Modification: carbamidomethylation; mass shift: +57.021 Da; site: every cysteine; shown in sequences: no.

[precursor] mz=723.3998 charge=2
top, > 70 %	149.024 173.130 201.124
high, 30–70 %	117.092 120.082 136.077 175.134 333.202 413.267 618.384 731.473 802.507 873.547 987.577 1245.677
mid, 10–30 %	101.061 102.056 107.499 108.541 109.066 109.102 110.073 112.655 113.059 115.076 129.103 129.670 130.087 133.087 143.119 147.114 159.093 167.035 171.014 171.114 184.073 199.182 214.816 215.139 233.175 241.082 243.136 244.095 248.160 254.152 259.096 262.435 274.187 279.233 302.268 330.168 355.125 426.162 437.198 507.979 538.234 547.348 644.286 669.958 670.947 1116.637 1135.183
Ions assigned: {"y1 +K": 147.114, "y2 +T": 248.160, "y5 +SLV": 547.348, "y6 +A": 618.384, "y7 +I": 731.473, "y8 +A": 802.507, "y9 +A": 873.547, "y10 +N": 987.577, "y11 +E": 1116.637, "y12 +E": 1245.677, "b2 +SL": 201.124, "b3 +E": 330.168, "b6 +ENA": 644.286, "y1-H2O": 129.103, "y1-NH3": 130.087, "a2": 173.130, "immonium E": 102.056}
Shortlist:
1. SLEENAAIASLVTK [0.99]
PTMs: none | Elemental formula: C62H108N16O23 | Calculated mass: 1444.7773 Da | Share of listed intensity explained: 41% | Bond coverage: 10 of 13 | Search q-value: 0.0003 | Protein match: Pulmonary surfactant-associated protein A (SFTPA1, Q95L88) | Position in protein: 167-180 | Protein's organism: Equus caballus | Precursor neutral mass: 1444.785 Da | Order taken from the database: S1-L2, S10-V12

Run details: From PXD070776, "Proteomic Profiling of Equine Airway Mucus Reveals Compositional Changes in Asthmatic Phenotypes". Species sampled: Equus caballus. The sample: material: airway mucus from bronchoalveolar lavage fluid; extract: Alcian Blue precipitated mucus pellet, FASP tryptic digest. Protease for the digest: trypsin. Instrument: Q Exactive HF; fragmentation: HCD.